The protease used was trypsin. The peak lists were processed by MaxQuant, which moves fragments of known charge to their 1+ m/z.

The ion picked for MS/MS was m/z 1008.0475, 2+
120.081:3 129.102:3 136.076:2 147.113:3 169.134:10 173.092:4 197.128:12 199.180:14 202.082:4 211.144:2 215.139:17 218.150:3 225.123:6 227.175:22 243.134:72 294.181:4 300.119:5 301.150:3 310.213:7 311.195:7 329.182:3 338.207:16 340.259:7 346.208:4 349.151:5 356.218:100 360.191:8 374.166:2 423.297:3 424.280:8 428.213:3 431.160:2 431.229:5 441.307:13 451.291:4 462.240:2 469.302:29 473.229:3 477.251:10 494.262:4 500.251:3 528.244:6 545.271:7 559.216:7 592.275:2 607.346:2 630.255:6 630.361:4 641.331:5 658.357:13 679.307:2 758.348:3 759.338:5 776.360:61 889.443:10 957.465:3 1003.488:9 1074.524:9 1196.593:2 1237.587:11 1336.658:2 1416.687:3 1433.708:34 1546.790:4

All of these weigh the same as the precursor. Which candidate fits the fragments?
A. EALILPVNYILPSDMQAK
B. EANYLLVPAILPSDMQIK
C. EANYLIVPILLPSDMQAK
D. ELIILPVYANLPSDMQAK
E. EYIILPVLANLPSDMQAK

D = ELIILPVYANLPSDMQAK. For the b and y ions, the match counts are 8 for A, 1 for B, 8 for C, 17 for D and 10 for E.

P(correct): 99%
Interpreted peaks:
ion	m/z
y_1-H2O+	129.102
Y immonium	136.076
y_1+	147.113
internal PV-CO	169.134
internal PV	197.128
internal LI-CO	199.180
internal LP	211.144
a_2+	215.139
y_2+	218.150
b_2-H2O+	225.123
internal LI	227.175
b_2+	243.134
internal PSD	300.119
internal LPV	310.213
y_3-NH3+	329.182
b_3-H2O+	338.207
internal LII	340.259
y_3+	346.208
internal YAN	349.151
b_3+	356.218
internal PVY	360.191
internal ILPV	423.297
internal PSDM	431.160
internal PVYA	431.229
a_4+	441.307
b_4-H2O+	451.291
b_4+	469.302
y_4+	477.251
internal PVYAN	545.271
internal PSDMQ	559.216
y_5+	592.275
internal PSDMQA	630.255
internal PVYANL	658.357
y_6+	679.307
y_7-H2O+	758.348
y_7-NH3+	759.338
y_7+	776.360
y_8+	889.443
y_9+	1003.488
y_10+	1074.524
y_11+	1237.587
y_12+	1336.658
y_13-NH3+	1416.687
y_13+	1433.708
y_14+	1546.790